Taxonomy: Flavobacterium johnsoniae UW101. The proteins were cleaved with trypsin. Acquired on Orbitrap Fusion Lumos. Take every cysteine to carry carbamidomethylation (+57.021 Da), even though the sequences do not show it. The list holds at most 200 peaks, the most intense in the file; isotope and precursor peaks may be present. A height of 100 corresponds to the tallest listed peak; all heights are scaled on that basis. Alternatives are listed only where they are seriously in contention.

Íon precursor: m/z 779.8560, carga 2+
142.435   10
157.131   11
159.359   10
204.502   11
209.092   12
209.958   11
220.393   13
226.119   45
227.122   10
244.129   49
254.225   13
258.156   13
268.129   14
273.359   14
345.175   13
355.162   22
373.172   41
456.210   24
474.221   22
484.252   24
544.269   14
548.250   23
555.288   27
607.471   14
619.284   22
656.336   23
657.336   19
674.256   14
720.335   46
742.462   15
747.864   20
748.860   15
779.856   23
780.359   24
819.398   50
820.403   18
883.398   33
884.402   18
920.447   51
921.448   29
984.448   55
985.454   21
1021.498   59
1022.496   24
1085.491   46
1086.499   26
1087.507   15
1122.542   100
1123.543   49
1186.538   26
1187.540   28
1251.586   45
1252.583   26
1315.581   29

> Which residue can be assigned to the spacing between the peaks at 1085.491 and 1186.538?
They sit 101.047 apart, and that matches threonine (T) (residue mass 101.048).

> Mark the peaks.
548.25 y4 | 619.28 y5 +A | 720.34 y6 +T | 883.40 y7 +Y | 984.45 y8 +T | 1085.49 y9 +T | 1186.54 y10 +T | 1315.58 y11 +E | 244.13 b2 +DK | 373.17 b3 +E | 474.22 b4 +T | 258.16 y2-CH4SO | 484.25 y4-CH4SO | 555.29 y5-CH4SO | 656.34 y6-CH4SO | 819.40 y7-CH4SO | 920.45 y8-CH4SO | 1021.50 y9-CH4SO | 1122.54 y10-CH4SO | 1251.59 y11-CH4SO | 226.12 b2-H2O | 355.16 b3-H2O | 456.21 b4-H2O | 345.18 a3 | 779.86 p 2+ | 227.12 b2-H2O iso1 | 657.34 y6-CH4SO iso1 | 780.36 p 2+ iso1 | 820.40 y7-CH4SO iso1 | 884.40 y7 iso1 | 921.45 y8-CH4SO iso1 | 985.45 y8 iso1 | 1022.50 y9-CH4SO iso1 | 1086.50 y9 iso1 | 1087.51 y9 iso2 | 1123.54 y10-CH4SO iso1 | 1187.54 y10 iso1 | 1252.58 y11-CH4SO iso1

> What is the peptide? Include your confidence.
DKETTTYTAPEM[Oxidation]R (confidence 95%)